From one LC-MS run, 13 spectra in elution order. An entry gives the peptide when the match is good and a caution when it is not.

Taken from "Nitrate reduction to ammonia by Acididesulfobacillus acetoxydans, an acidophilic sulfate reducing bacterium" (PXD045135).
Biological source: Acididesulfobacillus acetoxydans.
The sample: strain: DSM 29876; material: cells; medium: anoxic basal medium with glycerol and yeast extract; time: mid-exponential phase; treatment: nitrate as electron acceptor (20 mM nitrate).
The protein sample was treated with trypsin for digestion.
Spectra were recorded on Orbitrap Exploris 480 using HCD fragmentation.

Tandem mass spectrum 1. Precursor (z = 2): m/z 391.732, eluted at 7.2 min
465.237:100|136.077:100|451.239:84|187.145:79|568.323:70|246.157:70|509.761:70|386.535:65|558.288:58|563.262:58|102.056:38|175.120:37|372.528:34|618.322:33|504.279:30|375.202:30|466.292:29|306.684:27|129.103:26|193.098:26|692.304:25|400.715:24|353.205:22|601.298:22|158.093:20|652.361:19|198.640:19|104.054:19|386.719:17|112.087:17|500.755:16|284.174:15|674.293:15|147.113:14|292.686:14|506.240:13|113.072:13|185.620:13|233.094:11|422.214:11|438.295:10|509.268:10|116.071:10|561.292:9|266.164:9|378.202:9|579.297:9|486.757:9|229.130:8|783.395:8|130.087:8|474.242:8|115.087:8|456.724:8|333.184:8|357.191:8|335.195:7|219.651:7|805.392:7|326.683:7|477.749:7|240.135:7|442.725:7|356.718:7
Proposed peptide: no peptide assigned
Part of the spectrum fits: RGRIEGMEAR [z=3] - y1 175.12, y2 246.16, y3 375.20, y4 506.24, y5 563.26, y6 692.30, y7 805.39

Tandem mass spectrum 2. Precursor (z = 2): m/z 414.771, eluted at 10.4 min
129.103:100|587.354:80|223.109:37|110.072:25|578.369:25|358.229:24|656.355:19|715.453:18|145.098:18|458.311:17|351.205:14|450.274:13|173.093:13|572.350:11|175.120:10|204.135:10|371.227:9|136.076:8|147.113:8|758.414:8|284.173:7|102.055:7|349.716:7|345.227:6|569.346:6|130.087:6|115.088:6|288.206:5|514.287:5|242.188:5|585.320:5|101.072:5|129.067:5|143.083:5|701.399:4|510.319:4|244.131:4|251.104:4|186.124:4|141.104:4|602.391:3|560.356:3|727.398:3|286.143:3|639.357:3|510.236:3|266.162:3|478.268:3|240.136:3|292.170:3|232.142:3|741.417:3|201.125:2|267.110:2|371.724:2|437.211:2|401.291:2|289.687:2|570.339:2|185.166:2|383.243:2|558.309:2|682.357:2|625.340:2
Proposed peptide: IKELLGR
P(correct): 95%
Backbone bonds with an ion: 6 of 6
Stretches of unproven order: none
Interpreted peaks:
102.06 imm. E
175.12 y1
232.14 y2
242.19 b2
345.23 y3
349.72 y6-NH3++
358.23 y6++
371.23 b3
458.31 y4
569.35 y5-H2O
587.35 y5
715.45 y6
Probable co-eluting peptide: SYKVFGK [z=2] - y1 147.11, y2 204.14, b2 251.10, y3 351.21, y4 450.27, b4 478.27, y5 578.37, b5 625.34, b6 682.36

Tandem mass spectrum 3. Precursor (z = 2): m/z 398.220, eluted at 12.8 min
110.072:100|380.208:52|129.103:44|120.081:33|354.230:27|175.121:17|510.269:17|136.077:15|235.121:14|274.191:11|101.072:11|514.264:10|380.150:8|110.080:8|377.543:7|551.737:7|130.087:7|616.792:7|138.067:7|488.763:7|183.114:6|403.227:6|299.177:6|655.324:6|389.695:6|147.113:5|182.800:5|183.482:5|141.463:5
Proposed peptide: no reliable match

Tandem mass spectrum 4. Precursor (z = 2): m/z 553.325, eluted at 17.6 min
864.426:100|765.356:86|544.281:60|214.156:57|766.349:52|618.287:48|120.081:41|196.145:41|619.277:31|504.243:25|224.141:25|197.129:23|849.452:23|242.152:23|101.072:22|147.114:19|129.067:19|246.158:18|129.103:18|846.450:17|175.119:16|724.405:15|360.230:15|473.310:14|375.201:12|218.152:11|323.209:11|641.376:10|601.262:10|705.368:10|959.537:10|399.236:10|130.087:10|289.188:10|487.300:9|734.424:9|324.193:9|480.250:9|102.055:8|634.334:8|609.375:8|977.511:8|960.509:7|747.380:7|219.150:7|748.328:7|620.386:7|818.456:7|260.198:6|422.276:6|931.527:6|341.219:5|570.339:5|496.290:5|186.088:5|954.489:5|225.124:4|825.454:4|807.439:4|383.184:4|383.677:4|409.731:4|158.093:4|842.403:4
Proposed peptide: FDTNRLVIK
P(correct): 55%
Interpreted peaks:
120.08 imm. F
129.10 y1-H2O
130.09 y1-NH3
147.11 y1
260.20 y2
422.28 y7++
747.38 b6
818.46 a7
846.45 b7
959.54 b8
Probable co-eluting peptide: QIVFNEEAR [z=2] - y1 175.12, b2 242.15, y2 246.16, b3 341.22, y3 375.20, y4 504.24, y5 618.29, y6 765.36, y7 864.43, y8 977.51

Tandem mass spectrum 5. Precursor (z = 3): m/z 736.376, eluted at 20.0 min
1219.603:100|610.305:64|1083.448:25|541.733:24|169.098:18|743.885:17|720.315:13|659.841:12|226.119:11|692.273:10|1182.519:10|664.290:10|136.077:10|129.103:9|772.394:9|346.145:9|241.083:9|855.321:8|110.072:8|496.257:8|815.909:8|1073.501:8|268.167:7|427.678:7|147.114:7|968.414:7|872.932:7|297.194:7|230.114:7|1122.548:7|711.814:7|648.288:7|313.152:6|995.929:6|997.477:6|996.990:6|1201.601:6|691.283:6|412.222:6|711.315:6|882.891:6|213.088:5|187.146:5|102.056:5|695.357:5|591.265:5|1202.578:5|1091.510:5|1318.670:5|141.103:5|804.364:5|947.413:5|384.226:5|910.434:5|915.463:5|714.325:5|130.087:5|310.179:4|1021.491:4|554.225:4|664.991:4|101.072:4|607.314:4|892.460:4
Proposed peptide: TLYGAAEGHLPDAIRGSEHGR
P(correct): 60%
Interpreted peaks:
102.06 imm. E
110.07 imm. H
136.08 imm. Y
187.15 a2
664.99 y19+++
815.91 y15++
915.46 y18++
996.99 y19++
Probable co-eluting peptide: QEEGGAHYLDVNSGPAVPTEERPEAYK [z=4] - y1 147.11, y8 1021.49, y9 1122.55, y10 1219.60, y11 1318.67

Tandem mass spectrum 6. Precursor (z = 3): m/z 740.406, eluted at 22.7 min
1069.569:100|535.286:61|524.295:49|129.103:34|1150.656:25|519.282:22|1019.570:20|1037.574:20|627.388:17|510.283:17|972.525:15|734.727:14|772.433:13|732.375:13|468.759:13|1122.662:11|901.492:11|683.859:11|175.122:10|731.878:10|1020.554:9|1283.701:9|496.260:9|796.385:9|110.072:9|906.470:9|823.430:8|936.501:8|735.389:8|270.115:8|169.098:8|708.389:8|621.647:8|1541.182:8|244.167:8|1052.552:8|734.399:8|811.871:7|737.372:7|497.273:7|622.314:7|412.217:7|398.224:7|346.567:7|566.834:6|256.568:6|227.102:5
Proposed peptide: no confident match

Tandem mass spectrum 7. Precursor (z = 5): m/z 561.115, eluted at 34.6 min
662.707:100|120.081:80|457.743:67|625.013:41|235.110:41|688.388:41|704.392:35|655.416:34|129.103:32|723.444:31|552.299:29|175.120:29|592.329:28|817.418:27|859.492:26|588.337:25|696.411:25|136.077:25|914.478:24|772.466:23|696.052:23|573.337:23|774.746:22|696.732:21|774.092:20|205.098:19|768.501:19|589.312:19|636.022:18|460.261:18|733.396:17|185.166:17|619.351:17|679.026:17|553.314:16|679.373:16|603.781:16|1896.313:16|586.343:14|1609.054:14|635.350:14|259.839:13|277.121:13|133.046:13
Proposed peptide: no peptide assigned

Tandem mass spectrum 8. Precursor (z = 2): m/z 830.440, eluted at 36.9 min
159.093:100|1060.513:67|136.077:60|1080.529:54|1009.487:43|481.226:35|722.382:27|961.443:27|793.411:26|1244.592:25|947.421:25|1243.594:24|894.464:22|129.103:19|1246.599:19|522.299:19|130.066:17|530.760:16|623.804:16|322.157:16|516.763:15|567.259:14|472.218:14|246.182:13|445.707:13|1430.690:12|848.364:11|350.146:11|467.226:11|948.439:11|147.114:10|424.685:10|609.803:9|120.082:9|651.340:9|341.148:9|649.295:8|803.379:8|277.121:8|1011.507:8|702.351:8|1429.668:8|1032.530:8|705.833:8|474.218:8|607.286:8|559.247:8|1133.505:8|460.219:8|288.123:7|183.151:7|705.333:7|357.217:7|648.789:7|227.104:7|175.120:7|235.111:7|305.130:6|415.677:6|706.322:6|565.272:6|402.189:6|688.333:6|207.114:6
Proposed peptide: no peptide assigned
Part of the spectrum fits: IPENPHDSAVWYADTAAEFEVK [z=3] - y1 147.11, y2 246.18, y7 793.41, b9 961.44, y9 1009.49, b10 1060.51, y12 1429.67

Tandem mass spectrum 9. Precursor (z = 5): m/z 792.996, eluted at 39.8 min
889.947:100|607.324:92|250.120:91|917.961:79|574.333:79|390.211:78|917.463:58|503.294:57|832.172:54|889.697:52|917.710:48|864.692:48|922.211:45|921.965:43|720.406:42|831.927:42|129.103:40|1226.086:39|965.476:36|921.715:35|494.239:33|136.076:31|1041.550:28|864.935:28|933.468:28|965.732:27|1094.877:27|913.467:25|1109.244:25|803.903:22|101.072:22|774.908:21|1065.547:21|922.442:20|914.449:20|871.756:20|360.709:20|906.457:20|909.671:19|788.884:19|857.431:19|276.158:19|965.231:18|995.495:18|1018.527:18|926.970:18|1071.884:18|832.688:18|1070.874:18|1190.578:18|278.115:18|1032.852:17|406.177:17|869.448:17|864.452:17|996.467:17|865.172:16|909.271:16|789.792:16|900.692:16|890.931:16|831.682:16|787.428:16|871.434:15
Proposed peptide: no confident match

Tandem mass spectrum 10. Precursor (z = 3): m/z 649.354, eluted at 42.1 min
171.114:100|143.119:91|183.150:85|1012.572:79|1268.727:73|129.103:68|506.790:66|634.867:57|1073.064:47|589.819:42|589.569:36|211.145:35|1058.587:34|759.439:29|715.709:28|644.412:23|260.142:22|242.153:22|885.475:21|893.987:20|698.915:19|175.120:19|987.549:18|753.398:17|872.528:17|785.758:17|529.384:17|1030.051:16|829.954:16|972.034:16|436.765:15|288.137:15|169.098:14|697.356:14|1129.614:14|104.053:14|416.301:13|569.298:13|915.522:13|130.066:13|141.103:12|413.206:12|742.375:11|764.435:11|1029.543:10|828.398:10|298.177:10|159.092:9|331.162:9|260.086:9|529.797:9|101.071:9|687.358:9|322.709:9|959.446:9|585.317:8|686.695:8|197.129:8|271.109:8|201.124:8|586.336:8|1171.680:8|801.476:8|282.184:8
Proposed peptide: no peptide assigned
Part of the spectrum fits: GLAPLSDGVQMMKPIADLDDLLKR [z=4] - b2 171.11, y1 175.12, y3 416.30, y4 529.38, y5 644.41, y6 759.44, y8 987.55, y9 1058.59, y11 1268.73

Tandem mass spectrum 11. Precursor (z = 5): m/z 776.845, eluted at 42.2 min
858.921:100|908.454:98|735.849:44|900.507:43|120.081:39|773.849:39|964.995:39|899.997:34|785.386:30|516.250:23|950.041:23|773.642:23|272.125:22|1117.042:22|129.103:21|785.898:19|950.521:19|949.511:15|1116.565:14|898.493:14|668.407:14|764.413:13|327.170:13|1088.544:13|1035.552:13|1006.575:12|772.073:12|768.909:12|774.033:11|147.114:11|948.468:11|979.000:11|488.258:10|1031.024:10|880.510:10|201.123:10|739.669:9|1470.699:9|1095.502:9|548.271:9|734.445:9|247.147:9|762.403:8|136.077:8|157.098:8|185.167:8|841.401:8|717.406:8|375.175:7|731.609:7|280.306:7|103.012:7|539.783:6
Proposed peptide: none found

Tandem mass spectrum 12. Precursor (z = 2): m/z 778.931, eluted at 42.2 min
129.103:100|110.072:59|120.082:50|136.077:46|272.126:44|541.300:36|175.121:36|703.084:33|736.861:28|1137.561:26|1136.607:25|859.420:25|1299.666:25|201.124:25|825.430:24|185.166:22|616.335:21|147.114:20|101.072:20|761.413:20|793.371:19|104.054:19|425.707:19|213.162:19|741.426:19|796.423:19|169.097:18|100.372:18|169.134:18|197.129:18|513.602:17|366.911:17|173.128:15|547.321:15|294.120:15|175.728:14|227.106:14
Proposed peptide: unassigned

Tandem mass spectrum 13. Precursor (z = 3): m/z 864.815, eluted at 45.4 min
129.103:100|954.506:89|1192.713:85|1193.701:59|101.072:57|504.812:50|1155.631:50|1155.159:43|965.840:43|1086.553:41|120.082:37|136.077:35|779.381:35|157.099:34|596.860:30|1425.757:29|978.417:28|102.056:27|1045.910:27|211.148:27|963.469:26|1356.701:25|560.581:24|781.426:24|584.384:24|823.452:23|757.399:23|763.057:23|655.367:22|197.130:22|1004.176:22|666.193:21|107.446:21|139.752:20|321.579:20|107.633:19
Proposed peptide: no peptide assigned